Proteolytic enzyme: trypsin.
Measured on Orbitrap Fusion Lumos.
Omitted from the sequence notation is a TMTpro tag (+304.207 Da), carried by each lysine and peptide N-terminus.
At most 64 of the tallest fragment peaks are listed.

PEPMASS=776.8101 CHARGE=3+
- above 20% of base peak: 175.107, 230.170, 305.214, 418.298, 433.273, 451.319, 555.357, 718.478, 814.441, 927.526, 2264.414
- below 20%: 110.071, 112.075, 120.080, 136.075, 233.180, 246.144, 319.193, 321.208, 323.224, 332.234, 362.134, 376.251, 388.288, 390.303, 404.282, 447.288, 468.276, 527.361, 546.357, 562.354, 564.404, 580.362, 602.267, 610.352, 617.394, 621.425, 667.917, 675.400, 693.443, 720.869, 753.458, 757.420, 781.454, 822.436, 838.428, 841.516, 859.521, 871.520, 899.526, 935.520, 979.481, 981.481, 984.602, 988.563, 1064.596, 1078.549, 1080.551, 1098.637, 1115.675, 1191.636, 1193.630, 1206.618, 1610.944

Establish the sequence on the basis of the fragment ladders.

The precursor has m/z 776.8101 and charge 3+, which gives a neutral mass of 2327.408 Da.

Starting from water plus a proton (19.018), the y series reads from the C-terminus:
y1 451.319: +432.301 = K(+304.21)
y2 564.404: +113.085 = L/I
y3 621.425: +57.021 = G
y4 718.478: +97.053 = P
From the last y ion to the intact peptide (MH+): 1609.94 = residues left unassigned

b ladder as read from the N-terminus, with a proton (1.007) as the base:
b1 433.273: +432.266 = Q with the terminal +304.21
b2 546.357: +113.084 = L/I
b3 675.400: +129.043 = E
b4 838.428: +163.028 = M(+31.99)
b6 1064.596: +226.168 = possibly L/I + L/I
b8 1610.944: +546.348 = perhaps K(+304.21) + N (order unknown)

That gives QLEM[Dioxidation]<gap 226.168><gap 546.348>PGLK; these steps do not settle the rest. L stands for leucine or isoleucine, which have the same mass.

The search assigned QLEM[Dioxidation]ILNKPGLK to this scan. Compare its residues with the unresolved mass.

IL accounts for the 226.168 gap (calc. 226.168).
NK[TMTpro] accounts for the 546.348 gap (calc. 546.345).
Its calculated mass is 2327.407 Da, and the precursor gives 2327.408.

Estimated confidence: good
Peak labels: cleaved tag 305.214, b1 433.273, y1 451.319, b2 546.357, y2 564.404, y3 621.425, b3 675.400, y4 718.478, b4 838.428, b6 1064.596, b8 1610.944